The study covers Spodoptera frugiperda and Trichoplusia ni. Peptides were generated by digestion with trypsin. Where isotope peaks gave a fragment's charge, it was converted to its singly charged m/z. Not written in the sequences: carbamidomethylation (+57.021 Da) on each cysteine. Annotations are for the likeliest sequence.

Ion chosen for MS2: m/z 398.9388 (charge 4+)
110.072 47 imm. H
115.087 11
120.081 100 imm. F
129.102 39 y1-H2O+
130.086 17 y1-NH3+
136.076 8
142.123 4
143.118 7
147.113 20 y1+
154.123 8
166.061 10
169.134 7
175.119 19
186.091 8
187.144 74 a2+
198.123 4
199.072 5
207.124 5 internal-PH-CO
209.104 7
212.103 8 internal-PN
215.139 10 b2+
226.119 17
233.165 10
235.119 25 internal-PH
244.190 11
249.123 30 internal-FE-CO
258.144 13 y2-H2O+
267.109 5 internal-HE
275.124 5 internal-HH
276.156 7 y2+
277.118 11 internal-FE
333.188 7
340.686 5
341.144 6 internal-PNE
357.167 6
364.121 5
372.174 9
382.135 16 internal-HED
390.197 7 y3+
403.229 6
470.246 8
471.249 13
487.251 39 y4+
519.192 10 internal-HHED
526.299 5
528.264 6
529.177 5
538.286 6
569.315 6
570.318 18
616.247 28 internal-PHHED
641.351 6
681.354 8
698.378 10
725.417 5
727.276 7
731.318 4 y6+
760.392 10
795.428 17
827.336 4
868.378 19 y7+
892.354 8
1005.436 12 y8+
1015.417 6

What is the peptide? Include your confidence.
TLFEPHHEDPNEK
Confidence in the match: 0.99

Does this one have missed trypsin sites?
Zero.